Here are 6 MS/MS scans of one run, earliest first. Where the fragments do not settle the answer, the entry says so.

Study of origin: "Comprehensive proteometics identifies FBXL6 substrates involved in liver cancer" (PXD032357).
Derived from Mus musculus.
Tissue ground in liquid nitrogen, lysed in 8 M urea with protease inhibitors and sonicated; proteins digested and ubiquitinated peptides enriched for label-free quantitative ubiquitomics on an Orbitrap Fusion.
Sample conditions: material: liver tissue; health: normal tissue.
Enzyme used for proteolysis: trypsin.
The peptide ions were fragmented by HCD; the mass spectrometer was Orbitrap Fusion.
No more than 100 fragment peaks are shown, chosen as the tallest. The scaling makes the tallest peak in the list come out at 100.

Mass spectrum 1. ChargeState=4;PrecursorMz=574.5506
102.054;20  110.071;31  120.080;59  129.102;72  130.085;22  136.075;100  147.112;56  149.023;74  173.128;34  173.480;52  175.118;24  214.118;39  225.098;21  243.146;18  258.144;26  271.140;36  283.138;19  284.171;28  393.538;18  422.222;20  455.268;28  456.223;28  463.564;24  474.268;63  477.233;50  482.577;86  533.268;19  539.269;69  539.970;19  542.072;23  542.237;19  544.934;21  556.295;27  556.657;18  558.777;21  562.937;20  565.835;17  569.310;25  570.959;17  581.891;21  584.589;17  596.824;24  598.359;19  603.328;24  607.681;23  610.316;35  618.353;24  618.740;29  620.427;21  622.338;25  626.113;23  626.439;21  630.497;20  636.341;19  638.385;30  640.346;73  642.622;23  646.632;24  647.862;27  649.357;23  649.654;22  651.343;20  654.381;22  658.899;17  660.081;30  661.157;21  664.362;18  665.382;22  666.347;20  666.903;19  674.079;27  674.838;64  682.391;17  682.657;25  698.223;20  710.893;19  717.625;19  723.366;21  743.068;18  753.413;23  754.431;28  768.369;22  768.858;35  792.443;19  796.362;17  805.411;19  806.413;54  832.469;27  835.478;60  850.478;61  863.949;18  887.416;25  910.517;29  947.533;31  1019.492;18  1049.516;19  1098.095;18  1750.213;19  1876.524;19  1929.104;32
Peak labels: [(147.112, "y1"), (284.171, "y2"), (456.223, "y4"), (569.310, "y5"), (640.346, "y6"), (214.118, "y6^3"), (753.413, "y7"), (850.478, "y8"), (947.533, "y9"), (474.268, "y9^2"), (610.316, "b10^2"), (674.838, "b11^2"), (723.366, "b12^2"), (482.577, "b12^3"), (863.949, "b15^2"), (129.102, "y1-H2O"), (130.085, "y1-NH3"), (622.338, "y6-H2O"), (832.469, "y8-H2O"), (533.268, "b9-NH3^2"), (102.054, "immonium E"), (110.071, "immonium H")]
Rank 1: SK[GG]SQLSHLSHEPPLAIGDHK - probable, 90%
Share of listed intensity explained: 29%

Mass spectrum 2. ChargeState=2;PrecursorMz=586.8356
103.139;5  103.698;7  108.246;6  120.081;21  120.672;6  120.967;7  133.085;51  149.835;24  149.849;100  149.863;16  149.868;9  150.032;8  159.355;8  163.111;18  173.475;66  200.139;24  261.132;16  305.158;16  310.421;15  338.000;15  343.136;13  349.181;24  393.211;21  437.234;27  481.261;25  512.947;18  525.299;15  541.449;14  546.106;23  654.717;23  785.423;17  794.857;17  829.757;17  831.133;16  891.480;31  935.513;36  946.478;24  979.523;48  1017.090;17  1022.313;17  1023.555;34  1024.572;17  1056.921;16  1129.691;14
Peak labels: nothing assigned
Rank 1: not identified

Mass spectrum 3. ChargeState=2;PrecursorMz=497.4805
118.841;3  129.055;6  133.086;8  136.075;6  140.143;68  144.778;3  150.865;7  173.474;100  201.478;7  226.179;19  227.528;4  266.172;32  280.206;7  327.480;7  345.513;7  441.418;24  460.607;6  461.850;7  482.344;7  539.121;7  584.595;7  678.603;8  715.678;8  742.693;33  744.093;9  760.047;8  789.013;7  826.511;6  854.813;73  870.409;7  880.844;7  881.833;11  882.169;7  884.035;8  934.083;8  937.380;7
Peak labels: nothing assigned
Rank 1: not identified

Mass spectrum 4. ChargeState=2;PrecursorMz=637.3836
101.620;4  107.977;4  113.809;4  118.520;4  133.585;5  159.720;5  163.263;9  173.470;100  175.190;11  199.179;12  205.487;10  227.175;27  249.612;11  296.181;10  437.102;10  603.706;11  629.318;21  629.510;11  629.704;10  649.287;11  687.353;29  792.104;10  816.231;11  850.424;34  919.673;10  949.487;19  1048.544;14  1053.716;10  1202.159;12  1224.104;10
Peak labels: nothing assigned
Rank 1: none found

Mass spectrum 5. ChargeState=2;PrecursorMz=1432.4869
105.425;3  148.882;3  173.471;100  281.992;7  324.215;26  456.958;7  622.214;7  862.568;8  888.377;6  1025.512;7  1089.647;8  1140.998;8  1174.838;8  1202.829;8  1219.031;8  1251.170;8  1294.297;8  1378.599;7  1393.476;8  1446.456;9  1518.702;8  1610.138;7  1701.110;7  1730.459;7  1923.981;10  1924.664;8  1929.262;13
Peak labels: nothing assigned
Rank 1: no confident match

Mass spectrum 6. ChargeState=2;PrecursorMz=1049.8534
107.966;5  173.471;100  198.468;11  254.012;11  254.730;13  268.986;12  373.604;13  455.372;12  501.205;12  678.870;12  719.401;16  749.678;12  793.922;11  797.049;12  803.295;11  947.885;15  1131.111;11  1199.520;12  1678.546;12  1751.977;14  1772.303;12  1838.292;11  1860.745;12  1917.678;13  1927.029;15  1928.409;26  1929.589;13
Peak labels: nothing assigned
Rank 1: no confident match